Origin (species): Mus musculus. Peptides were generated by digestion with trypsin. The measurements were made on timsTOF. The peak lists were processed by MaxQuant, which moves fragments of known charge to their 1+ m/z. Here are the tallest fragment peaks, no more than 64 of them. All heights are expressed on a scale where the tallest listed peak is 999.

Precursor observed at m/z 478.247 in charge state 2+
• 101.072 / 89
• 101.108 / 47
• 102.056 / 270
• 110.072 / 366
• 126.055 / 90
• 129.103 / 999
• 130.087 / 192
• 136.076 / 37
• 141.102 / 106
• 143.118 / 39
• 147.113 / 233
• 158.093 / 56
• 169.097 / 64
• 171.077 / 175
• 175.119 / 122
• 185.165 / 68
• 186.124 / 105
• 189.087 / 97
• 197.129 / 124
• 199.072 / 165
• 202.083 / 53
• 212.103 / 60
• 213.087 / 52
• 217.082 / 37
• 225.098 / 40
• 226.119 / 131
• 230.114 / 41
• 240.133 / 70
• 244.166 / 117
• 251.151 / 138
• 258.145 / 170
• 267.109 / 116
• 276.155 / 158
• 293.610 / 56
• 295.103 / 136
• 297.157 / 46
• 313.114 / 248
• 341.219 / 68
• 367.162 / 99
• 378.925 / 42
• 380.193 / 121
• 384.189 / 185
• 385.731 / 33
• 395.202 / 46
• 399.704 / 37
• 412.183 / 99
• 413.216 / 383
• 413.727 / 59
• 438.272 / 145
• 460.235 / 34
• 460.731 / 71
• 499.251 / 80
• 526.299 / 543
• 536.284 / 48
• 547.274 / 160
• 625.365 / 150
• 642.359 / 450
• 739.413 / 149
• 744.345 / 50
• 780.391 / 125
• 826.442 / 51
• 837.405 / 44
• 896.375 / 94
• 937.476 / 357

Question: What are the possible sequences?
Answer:
  ESNVLHEK | secure, 99%

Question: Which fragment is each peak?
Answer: y1 (147.113), y2 (276.155), y3 (413.216), y4 (526.299), y5 (625.365), y6 (739.413), y7 (826.442), y7++ (413.727), b2 (217.082), y1-H2O (129.103), y1-NH3 (130.087), y2-H2O (258.145), y3-H2O (395.202), b2-H2O (199.072), b3-H2O (313.114), b4-H2O (412.183), a1 (102.056), a2 (189.087), internal LHE (380.193), Imm-K (101.108), Imm-H (110.072)

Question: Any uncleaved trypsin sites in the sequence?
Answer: No.